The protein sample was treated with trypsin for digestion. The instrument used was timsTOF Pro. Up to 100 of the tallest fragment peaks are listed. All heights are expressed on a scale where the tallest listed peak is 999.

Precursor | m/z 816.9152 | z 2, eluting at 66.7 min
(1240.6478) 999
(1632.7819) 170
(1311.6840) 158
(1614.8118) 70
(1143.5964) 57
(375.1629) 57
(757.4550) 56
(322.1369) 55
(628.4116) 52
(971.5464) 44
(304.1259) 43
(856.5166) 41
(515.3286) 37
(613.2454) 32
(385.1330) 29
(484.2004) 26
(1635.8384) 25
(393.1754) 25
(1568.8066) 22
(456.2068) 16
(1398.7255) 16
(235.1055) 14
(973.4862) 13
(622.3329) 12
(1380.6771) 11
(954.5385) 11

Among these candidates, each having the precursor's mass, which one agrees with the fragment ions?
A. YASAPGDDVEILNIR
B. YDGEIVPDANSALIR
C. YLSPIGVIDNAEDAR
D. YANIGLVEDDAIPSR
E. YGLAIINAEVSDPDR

Best fit: A
The b and y ion matches total 12 for A, 0 for B, 1 for C, 2 for D and 0 for E.

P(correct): 0.99
Peak labels:
| m/z | ion |
|---|---|
| 235.1055 | b2 |
| 304.1259 | b3-H2O |
| 322.1369 | b3 |
| 375.1629 | b4-H2O |
| 385.1330 | int(PGDD) |
| 393.1754 | b4 |
| 484.2004 | int(PGDDV) |
| 515.3286 | y4 |
| 613.2454 | int(PGDDVE) |
| 628.4116 | y5 |
| 757.4550 | y6 |
| 856.5166 | y7 |
| 971.5464 | y8 |
| 1143.5964 | y10 |
| 1240.6478 | y11 |
| 1311.6840 | y12 |
| 1398.7255 | y13 |